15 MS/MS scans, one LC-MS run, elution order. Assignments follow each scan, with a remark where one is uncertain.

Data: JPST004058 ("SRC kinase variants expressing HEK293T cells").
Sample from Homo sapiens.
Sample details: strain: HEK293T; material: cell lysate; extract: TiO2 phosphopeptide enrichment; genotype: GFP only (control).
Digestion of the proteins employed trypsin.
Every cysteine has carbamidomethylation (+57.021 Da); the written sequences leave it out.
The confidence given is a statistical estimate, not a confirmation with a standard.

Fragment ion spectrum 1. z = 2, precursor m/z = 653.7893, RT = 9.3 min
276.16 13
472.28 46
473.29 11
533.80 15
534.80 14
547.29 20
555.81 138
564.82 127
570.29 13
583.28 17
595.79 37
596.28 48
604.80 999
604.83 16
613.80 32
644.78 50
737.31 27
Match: S[+79.9663]RSRTS[+79.9663]PVTR (0.60); else SRS[+79.9663]RTS[+79.9663]PVTR (0.10); else S[+79.9663]RS[+79.9663]RTSPVTR (0.05); else anything else (0.25)
Peaks accounted for, assuming the first:
276.16 → y2
472.28 → y4
570.29 → y9++
737.31 → b6-H3PO4
604.80 → parent-H3PO4++
644.78 → parent-H2O++

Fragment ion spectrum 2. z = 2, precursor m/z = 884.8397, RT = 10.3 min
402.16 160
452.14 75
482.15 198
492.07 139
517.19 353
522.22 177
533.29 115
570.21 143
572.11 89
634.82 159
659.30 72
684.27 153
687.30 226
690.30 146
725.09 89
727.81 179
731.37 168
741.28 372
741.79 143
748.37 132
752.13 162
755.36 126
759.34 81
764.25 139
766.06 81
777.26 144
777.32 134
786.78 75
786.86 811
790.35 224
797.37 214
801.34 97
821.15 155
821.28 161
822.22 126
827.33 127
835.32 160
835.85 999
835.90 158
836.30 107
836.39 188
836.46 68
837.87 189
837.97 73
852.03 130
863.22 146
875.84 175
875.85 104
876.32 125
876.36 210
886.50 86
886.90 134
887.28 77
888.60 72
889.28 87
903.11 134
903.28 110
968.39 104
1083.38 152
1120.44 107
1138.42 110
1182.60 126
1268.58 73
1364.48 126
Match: SEANDAVNS[+79.9663]S[+79.9663]TKEEK (0.55); else SEANDAVNS[+79.9663]ST[+79.9663]KEEK (0.25); else SEANDAVNSS[+79.9663]T[+79.9663]KEEK (0.15)
Peaks accounted for, assuming the first:
533.29 → y4
684.27 → y11++
741.28 → y12++
402.16 → b4
517.19 → b5
687.30 → b7
801.34 → b8
1364.48 → b12
727.81 → y13-H3PO4++
570.21 → b6-H2O
1138.42 → b11-H3PO4
659.30 → a7
835.85 → parent-H3PO4++
875.84 → parent-H2O++
876.32 → parent-NH3++

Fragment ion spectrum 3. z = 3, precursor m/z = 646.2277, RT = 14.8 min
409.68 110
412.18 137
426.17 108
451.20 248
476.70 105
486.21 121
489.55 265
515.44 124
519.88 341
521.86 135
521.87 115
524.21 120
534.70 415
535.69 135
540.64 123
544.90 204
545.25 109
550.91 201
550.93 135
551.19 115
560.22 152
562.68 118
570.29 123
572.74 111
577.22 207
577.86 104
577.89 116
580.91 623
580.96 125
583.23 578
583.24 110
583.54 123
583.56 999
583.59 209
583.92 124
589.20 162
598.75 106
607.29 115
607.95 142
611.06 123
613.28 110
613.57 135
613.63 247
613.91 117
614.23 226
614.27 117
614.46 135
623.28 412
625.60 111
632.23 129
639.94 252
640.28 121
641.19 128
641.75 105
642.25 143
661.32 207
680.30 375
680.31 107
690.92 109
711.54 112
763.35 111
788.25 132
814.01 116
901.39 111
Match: SPHSDVGCS[+79.9663]S[+79.9663]DEDGTVK (0.85); else anything else (0.15)
Peaks accounted for:
763.35 → y7
524.21 → b5
623.28 → b6
680.30 → b7
613.57 → parent-H3PO4+++

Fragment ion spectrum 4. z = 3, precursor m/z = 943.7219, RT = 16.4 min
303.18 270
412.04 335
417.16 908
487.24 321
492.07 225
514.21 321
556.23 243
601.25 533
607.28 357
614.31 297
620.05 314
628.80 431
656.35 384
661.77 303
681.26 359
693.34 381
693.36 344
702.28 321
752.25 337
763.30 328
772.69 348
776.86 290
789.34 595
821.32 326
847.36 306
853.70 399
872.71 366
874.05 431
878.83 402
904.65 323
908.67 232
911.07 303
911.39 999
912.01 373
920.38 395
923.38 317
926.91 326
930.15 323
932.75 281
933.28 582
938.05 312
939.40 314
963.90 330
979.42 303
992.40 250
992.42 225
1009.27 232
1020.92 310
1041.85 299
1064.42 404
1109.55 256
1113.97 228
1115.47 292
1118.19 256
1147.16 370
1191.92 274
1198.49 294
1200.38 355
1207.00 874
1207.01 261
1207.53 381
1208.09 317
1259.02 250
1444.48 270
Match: VDDSPSTSGGSS[+79.9663]DGDQRESVQQEPER (0.60); else VDDSPSTSGGSSDGDQRES[+79.9663]VQQEPER (0.20); else VDDSPSTSGGS[+79.9663]SDGDQRESVQQEPER (0.10)
Peaks accounted for, assuming the first:
693.34 → y11++
920.38 → y15++
963.90 → y16++
992.40 → y17++
1020.92 → y18++
1064.42 → y19++
1207.00 → y22++
417.16 → b4
514.21 → b5
601.25 → b6
702.28 → b7
789.34 → b8
1444.48 → b15
1198.49 → y22-NH3++
1259.02 → y24-H3PO4++
911.07 → parent-H3PO4+++
938.05 → parent-NH3+++

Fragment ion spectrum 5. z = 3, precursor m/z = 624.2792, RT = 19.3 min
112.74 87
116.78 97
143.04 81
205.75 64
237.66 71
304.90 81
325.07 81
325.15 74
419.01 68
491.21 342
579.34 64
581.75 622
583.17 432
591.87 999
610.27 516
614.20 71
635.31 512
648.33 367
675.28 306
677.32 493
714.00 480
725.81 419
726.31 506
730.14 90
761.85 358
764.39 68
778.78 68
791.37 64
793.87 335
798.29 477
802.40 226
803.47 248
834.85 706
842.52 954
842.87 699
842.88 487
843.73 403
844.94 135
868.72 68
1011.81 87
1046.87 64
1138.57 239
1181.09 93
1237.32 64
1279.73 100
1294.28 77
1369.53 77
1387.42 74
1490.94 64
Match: SVYAT[+79.9663]MGDHENRSPVK (0.80); else SVY[+79.9663]ATMGDHENRSPVK (0.05); else SVYATMGDHENRS[+79.9663]PVK (0.05)
Peaks accounted for, assuming the first:
1138.57 → y10
635.31 → y11++
725.81 → y12++
842.87 → y14++
793.87 → y14-H3PO4++
726.31 → y12++ 13C

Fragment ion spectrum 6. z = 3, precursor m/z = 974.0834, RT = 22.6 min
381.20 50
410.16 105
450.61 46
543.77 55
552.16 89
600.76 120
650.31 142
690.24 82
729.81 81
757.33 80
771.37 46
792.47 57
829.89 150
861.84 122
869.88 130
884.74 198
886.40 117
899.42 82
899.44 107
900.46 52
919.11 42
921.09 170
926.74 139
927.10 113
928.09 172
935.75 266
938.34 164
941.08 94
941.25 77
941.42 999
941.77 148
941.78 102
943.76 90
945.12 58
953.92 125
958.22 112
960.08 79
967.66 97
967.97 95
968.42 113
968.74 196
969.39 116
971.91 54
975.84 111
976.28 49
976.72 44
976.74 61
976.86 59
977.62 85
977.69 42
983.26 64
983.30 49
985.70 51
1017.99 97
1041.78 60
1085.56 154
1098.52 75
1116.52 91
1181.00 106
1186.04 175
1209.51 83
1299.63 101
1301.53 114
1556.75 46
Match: TS[+79.9663]PADHGGSVGSESGGSAVDSVAGEHSVSGR (0.45); else T[+79.9663]SPADHGGSVGSESGGSAVDSVAGEHSVSGR (0.10); else anything else (0.45)
Peaks accounted for, assuming the first:
771.37 → y7
899.44 → y9
1299.63 → y13
650.31 → y13++
829.89 → y18++
1116.52 → y25++
552.16 → b5
1301.53 → b28++
941.42 → parent-H3PO4+++
968.42 → parent-NH3+++

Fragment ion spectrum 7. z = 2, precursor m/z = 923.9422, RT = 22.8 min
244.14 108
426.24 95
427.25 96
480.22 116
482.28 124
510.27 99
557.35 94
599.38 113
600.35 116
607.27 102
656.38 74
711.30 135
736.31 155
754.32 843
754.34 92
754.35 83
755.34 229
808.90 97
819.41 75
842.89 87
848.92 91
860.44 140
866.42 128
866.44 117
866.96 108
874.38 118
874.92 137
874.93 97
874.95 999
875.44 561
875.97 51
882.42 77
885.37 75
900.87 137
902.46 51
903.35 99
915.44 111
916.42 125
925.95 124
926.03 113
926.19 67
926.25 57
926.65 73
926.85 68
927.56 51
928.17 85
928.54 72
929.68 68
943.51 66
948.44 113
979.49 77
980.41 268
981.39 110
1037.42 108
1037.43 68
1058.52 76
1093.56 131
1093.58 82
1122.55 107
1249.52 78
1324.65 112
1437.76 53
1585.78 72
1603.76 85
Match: RSS[+79.9663]ITEPEGPGGPNIQK (0.50); else RS[+79.9663]SITEPEGPGGPNIQK (0.30); else RSSIT[+79.9663]EPEGPGGPNIQK (0.05)
Peaks accounted for, assuming the first:
656.38 → y6
1093.56 → y11
1603.76 → y15
244.14 → b2
754.32 → b6
980.41 → b8
1037.43 → b9
979.49 → y10-NH3
607.27 → b5-H2O
736.31 → b6-H2O
882.42 → b8-H3PO4
874.95 → parent-H3PO4++
915.44 → parent-NH3++

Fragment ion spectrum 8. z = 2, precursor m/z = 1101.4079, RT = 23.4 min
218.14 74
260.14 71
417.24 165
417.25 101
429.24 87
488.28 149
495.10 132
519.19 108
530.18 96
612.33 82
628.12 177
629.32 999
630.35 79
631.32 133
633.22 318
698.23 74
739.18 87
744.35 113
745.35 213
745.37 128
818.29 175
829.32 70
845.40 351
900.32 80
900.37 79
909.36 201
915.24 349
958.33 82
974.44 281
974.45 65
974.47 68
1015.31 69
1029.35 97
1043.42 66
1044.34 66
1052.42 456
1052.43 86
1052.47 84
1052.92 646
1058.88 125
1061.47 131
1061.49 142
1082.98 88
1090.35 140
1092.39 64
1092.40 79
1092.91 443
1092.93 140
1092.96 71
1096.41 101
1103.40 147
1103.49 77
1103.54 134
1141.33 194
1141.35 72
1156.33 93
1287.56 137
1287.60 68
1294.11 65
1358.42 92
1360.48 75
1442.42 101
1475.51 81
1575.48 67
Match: TWDDDS[+79.9663]DPESETDPDAQAK (0.85); else T[+79.9663]WDDDSDPESETDPDAQAK (0.15)
Peaks accounted for, assuming the first:
417.25 → y4
629.32 → y6
744.35 → y7
845.40 → y8
974.45 → y9
1061.47 → y10
1287.56 → y12
900.32 → y16++
633.22 → b5
915.24 → b7
1141.33 → b9
1360.48 → b12-H3PO4
1475.51 → b13-H3PO4
260.14 → a2
1052.42 → parent-H3PO4++
1092.40 → parent-H2O++
1092.91 → parent-NH3++
1052.92 → parent-H3PO4++ 13C

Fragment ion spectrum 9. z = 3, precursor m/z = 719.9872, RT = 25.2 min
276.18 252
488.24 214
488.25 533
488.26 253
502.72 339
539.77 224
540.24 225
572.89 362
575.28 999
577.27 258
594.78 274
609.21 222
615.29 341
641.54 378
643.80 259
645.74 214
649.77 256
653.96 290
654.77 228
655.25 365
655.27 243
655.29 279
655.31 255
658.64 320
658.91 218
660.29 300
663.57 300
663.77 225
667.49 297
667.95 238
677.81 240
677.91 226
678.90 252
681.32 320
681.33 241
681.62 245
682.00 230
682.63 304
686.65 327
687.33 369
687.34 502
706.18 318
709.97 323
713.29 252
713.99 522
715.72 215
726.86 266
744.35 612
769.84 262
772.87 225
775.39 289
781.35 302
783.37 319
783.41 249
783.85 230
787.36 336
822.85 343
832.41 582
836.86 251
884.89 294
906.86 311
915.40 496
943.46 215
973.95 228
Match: LSQSVYHGAS[+79.9663]SEGSLSPDTR (0.60); else LSQSVYHGASS[+79.9663]EGSLSPDTR (0.25); else anything else (0.15)
Peaks accounted for, assuming the first:
488.25 → y4
575.28 → y5
775.39 → y7
832.41 → y8
915.40 → y17++
943.46 → b9
663.77 → b12++
594.78 → y12-H3PO4++
973.95 → y19-H3PO4++
654.77 → b12-H2O++
655.25 → b12-NH3++
687.33 → parent-H3PO4+++
713.99 → parent-H2O+++
655.27 → b12-H2O++ 13C

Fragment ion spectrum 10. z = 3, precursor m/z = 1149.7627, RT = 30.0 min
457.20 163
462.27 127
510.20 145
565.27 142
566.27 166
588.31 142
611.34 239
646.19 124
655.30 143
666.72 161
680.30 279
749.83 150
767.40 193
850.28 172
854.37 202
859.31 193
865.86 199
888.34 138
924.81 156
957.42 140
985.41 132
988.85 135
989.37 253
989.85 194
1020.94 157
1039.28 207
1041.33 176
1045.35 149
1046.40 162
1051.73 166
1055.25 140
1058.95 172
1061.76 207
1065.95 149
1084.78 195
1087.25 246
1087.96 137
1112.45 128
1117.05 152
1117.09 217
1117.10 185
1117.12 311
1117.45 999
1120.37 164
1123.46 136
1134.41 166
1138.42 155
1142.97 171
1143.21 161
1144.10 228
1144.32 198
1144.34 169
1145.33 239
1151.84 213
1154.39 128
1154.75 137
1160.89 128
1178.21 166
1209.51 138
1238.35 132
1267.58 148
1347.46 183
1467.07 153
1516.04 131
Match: TPDLSNQNSSDQANEEWET[+79.9663]AS[+79.9663]ESSDFNER (0.25); else T[+79.9663]PDLSNQNSSDQANEEWETAS[+79.9663]ESSDFNER (0.10); else TPDLS[+79.9663]NQNSSDQANEEWETAS[+79.9663]ESSDFNER (0.10); else TPDLSNQNSS[+79.9663]DQANEEWETAS[+79.9663]ESSDFNER (0.10); else anything else (0.45)
Peaks accounted for, assuming the first:
565.27 → y4
680.30 → y5
854.37 → y7
1045.35 → y16++
957.42 → b9
1123.46 → y10-H3PO4
850.28 → y13-H2O++
1117.10 → parent-H3PO4+++
1144.10 → parent-NH3+++

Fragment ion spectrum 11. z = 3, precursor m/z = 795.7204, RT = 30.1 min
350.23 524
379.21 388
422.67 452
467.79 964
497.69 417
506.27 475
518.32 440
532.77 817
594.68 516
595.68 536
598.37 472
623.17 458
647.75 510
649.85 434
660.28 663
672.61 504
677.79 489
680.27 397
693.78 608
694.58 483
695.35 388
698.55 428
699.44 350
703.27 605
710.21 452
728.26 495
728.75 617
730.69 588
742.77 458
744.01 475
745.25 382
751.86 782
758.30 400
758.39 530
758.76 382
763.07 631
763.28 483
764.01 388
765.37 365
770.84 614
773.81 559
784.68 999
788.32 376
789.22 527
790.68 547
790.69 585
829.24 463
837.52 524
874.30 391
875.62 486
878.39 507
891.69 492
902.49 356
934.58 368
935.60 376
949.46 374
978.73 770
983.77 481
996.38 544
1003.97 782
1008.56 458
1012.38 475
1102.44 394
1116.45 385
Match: AAHVPENSDTEQDVLT[+79.9663]VKPVR (0.25); else AAHVPENS[+79.9663]DTEQDVLTVKPVR (0.20); else AAHVPENSDT[+79.9663]EQDVLTVKPVR (0.10); else anything else (0.45)
Peaks accounted for, assuming the first:
1003.97 → y17++
379.21 → b4
763.07 → parent-H3PO4+++

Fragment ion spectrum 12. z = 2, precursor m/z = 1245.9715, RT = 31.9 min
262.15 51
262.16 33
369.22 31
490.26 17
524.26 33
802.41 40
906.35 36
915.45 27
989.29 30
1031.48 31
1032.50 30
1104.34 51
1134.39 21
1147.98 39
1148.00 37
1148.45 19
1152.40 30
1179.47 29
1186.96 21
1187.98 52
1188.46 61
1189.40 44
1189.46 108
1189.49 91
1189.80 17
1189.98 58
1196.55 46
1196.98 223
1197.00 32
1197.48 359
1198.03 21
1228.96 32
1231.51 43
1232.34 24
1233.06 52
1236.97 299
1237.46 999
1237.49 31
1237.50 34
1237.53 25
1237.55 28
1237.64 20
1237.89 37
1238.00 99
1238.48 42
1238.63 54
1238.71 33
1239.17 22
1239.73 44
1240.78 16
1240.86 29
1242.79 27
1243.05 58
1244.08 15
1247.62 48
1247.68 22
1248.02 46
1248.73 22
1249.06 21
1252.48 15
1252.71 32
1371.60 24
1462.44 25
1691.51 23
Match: QHYLS[+79.9663]S[+79.9663]EDEPDDNPDVLDSR (0.30); else QHY[+79.9663]LS[+79.9663]SEDEPDDNPDVLDSR (0.15); else QHY[+79.9663]LSS[+79.9663]EDEPDDNPDVLDSR (0.15); else anything else (0.40)
Peaks accounted for, assuming the first:
262.15 → y2
490.26 → y4
915.45 → y8
1371.60 → y12
524.26 → b4-H2O
1232.34 → b9-NH3
1196.98 → parent-H3PO4++
1236.97 → parent-H2O++
1237.46 → parent-NH3++
1197.48 → parent-H3PO4++ 13C

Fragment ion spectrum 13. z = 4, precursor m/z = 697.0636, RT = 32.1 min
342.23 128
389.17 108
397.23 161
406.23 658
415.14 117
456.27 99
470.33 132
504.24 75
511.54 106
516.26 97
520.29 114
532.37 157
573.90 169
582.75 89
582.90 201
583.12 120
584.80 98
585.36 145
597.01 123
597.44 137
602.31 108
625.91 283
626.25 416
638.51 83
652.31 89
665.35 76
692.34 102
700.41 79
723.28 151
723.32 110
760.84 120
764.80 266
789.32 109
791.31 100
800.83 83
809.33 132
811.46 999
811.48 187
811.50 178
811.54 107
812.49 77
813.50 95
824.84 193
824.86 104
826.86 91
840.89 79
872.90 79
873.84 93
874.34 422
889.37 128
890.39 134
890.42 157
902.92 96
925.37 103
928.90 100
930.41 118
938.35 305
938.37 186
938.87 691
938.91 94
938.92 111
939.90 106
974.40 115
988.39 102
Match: RKVS[+79.9663]GDSS[+79.9663]HTETTAEEVPEDPLLK (0.25); else RKVS[+79.9663]GDS[+79.9663]SHTETTAEEVPEDPLLK (0.25); else RKVSGDS[+79.9663]S[+79.9663]HTETTAEEVPEDPLLK (0.10); else RKVS[+79.9663]GDSSHT[+79.9663]ETTAEEVPEDPLLK (0.10); else anything else (0.30)
Peaks accounted for, assuming the first:
470.33 → y4
585.36 → y5
811.46 → y7
406.23 → y7++
520.29 → y9++
584.80 → y10++
723.32 → b6
723.28 → b12++
809.33 → b14++
873.84 → b15++
582.90 → b15+++
938.35 → b16++
625.91 → b16+++
397.23 → y7-H2O++
764.80 → b13-H2O++
824.86 → b15-H3PO4++
889.37 → b16-H3PO4++
938.91 → b17-H3PO4++
665.35 → PEDPLL internal
626.25 → b16+++ 13C

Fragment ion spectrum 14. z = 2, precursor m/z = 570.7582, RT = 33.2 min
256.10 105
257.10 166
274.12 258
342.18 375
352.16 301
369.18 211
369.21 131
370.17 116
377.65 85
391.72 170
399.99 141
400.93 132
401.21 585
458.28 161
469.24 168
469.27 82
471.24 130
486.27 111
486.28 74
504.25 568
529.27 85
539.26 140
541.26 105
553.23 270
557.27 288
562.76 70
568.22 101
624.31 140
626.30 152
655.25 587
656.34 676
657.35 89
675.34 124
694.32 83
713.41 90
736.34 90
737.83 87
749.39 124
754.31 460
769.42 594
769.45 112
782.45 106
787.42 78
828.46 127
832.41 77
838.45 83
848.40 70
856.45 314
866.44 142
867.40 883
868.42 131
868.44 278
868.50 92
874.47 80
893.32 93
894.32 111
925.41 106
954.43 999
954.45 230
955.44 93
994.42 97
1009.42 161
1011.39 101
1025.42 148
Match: WSIVSS[+79.9663]PER (0.90); else WSIVS[+79.9663]SPER (0.10)
Peaks accounted for, assuming the first:
401.21 → y3
655.25 → y5
754.31 → y6
377.65 → y6++
867.40 → y7
954.43 → y8
274.12 → b2
486.27 → b4
557.27 → y5-H3PO4
656.34 → y6-H3PO4
769.42 → y7-H3PO4
856.45 → y8-H3PO4
256.10 → b2-H2O
868.42 → b8-H3PO4

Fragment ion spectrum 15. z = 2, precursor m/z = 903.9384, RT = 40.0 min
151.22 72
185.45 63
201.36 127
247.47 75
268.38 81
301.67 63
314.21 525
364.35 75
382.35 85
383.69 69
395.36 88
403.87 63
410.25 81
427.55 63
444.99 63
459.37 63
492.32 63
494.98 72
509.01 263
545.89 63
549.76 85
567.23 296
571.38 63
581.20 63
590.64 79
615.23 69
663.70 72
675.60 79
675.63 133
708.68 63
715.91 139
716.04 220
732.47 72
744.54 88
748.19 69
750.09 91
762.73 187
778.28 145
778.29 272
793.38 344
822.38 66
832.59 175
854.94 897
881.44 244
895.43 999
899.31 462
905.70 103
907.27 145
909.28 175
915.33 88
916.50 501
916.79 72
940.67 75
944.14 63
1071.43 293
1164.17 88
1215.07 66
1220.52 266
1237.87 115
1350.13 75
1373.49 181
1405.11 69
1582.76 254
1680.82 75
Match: HS[+79.9663]STGDLLSLELQQAK (0.30); else HSS[+79.9663]TGDLLSLELQQAK (0.15); else HSST[+79.9663]GDLLSLELQQAK (0.10); else anything else (0.45)
Peaks accounted for, assuming the first:
916.50 → y8
778.28 → b7
1220.52 → b11
793.38 → b8-H3PO4
822.38 → b15-NH3++
854.94 → parent-H3PO4++
895.43 → parent-NH3++
314.21 → LLS internal